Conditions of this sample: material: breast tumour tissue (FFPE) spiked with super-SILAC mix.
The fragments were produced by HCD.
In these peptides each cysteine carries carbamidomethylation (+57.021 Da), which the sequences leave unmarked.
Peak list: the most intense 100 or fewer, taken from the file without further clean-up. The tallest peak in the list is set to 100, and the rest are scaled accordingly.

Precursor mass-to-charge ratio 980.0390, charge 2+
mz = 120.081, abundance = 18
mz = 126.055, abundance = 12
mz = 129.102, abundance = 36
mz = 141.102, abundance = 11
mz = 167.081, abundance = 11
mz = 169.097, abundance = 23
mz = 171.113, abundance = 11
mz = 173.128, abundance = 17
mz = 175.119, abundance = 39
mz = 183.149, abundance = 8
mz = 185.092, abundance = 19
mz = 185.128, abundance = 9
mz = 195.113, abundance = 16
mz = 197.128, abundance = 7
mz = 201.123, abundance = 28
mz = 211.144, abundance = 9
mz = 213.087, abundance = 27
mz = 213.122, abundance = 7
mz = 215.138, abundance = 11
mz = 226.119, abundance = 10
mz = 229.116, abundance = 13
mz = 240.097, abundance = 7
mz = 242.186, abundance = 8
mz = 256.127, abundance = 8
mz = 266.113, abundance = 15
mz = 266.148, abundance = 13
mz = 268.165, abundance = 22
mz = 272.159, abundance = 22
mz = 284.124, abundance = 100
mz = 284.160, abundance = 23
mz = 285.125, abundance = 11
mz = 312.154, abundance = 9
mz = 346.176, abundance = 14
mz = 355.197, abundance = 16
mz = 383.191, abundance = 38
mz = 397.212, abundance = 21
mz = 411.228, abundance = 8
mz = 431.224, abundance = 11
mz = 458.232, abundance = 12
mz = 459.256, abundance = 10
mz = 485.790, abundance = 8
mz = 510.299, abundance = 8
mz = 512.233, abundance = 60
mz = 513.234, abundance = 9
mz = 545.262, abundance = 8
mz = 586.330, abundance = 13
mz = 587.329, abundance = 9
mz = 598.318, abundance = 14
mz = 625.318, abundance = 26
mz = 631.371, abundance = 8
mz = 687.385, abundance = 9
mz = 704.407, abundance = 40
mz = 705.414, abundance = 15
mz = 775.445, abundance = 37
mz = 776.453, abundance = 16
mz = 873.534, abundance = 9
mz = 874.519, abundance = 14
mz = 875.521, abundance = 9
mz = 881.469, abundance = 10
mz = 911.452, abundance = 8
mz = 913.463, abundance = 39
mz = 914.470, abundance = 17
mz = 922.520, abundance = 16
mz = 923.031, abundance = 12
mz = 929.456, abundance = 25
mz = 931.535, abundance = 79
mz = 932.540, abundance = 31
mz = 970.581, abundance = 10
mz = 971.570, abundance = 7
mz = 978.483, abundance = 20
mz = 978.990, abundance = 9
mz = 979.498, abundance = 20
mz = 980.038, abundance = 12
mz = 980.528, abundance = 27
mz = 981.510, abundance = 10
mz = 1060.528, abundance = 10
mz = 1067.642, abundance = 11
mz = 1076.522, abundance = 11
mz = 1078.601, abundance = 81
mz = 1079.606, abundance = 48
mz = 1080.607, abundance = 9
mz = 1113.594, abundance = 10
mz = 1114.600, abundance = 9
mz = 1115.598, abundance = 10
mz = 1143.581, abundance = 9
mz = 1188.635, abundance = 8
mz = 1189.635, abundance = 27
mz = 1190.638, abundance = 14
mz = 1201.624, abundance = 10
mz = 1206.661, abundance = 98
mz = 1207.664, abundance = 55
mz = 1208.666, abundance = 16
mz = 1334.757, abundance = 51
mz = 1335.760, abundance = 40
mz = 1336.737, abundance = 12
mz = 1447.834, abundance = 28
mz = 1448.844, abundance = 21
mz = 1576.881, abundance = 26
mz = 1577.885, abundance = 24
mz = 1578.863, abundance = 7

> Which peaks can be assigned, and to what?
175.12 y1, 704.41 y6, 775.45 y7, 874.52 y8, 931.54 y9, 1078.60 y10, 1206.66 y11, 1334.76 y12, 1447.83 y13, 1576.88 y14, 922.52 y17(2+), 213.09 b2, 284.12 b3, 383.19 b4, 512.23 b5, 625.32 b6, 881.47 b8, 687.39 y6-17, 1189.64 y11-17, 266.11 b3-18, 185.09 a2, 256.13 a3, 355.20 a4, 980.04 p(2+), 141.10 int. PA-28, 169.10 int. PA, 171.11 int. AV, 185.13 int. IA, 197.13 int. TI-18, 201.12 int. VE-28, 215.14 int. TI, 229.12 int. VE, 242.19 int. LK, 268.17 int. PAV, 346.18 int. PFT, 459.26 int. PFTI, 120.08 imm. F, 285.13 b3+i, 513.23 b5+i, 705.41 y6+i, 776.45 y7+i, 875.52 y8+i, 932.54 y9+i, 1079.61 y10+i, 1080.61 y10+2i, 1190.64 y11-17+i, 1207.66 y11+i, 1208.67 y11+2i, 1335.76 y12+i, 1448.84 y13+i, 1577.89 y14+i

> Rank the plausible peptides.
DPAVELKQFGVAPFTIAR
Estimated probability: 0.99
Competing matches: none

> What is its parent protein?
Collagen alpha-3(VI) chain (COL6A3, P12111), residues 1354 to 1371.

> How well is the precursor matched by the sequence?
We calculate m/z 980.0386, so the error is +0.5 ppm.

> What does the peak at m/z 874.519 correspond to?
The signal at m/z 874.519 is annotated y8: the last 8 residues (VAPFTIAR), charge 1+.

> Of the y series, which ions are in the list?
y1, y6, y7, y8, y9, y10, y11, y12, y13, y14 and y17.